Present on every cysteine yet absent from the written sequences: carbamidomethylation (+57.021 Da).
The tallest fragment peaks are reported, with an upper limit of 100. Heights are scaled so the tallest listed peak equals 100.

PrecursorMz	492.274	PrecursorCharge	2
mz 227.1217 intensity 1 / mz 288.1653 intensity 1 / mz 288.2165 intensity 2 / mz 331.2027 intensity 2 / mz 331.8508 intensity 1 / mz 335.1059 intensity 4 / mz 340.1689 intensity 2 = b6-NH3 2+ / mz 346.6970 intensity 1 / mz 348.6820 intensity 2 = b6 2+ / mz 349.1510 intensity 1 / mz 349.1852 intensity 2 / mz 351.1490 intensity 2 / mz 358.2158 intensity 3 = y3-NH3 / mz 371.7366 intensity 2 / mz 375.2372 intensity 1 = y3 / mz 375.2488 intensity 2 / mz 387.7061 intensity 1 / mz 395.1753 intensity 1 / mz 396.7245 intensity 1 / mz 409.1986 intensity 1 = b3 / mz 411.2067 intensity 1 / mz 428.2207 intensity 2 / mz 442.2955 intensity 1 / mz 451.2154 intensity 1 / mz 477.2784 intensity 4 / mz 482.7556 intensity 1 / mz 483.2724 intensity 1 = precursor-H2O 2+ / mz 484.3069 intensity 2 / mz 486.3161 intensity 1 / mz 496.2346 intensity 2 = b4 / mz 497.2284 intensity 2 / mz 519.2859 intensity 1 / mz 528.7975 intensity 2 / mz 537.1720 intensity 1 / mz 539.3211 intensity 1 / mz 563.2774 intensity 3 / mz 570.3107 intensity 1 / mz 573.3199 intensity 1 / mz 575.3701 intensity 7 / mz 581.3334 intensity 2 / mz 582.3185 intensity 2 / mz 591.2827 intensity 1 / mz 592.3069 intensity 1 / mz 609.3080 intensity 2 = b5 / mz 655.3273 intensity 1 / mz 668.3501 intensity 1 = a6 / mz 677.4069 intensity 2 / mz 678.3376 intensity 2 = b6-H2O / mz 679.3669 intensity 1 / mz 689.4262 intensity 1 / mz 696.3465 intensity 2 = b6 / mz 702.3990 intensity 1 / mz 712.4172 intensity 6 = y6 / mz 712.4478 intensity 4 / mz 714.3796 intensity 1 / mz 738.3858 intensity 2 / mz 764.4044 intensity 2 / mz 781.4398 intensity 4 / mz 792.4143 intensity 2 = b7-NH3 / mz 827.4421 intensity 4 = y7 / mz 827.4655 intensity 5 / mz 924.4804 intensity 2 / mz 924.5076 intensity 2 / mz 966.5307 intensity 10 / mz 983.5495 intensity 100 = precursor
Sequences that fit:
#1 RDHSISLR - 90%
Mods: none | Elemental formula: C40H70N16O13 | Matched intensity: 56% | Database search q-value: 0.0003 | Precursor neutral mass: 982.533 Da | Residues whose order the peaks leave open: L7-R8

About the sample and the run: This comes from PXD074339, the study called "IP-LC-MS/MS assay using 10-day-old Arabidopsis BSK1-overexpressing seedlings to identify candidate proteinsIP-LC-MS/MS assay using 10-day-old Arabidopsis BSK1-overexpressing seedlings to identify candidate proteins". The sample was obtained from Arabidopsis thaliana. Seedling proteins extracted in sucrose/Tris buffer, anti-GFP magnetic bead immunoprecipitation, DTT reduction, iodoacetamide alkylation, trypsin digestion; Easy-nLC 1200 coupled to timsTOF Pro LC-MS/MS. Sample conditions: material: seedlings; time: 10 days; extract: anti-GFP immunoprecipitation. The proteins had been digested by trypsin. The fragmentation method was CID, and the measurements were made on timsTOF Pro.